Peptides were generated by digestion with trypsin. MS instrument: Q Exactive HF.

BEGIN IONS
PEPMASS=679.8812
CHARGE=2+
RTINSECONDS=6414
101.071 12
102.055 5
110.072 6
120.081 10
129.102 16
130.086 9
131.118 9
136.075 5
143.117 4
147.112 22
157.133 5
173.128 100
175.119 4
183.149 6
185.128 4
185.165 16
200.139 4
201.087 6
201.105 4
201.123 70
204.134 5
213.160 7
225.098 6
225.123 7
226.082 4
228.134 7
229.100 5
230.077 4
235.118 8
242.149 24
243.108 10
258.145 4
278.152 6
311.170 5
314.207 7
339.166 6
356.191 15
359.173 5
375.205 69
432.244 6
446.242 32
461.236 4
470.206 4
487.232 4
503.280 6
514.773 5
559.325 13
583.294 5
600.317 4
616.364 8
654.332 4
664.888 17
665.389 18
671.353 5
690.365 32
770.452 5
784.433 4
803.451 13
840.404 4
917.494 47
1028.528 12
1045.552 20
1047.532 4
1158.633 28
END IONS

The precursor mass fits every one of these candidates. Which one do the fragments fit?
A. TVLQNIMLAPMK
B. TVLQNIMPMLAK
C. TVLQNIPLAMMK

A

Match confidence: confident, 99%
Annotated peaks: {"101.071": "imm Q", "129.102": "y1-H2O", "130.086": "y1-NH3", "147.112": "y1", "157.133": "internal LA-CO", "173.128": "a2", "185.128": "internal LA", "185.165": "internal VL-CO", "200.139": "internal NI-CO", "201.105": "internal PM-CO", "201.123": "b2", "213.160": "internal VL", "228.134": "internal NI", "229.100": "internal PM", "242.149": "internal LQ", "243.108": "internal QN", "278.152": "y2", "314.207": "b3", "356.191": "internal LQN", "359.173": "internal NIM", "375.205": "y3", "446.242": "y4", "487.232": "internal QNIM", "559.325": "y5", "690.365": "y6", "803.451": "y7", "917.494": "y8", "1028.528": "y9-NH3", "1045.552": "y9", "1158.633": "y10"}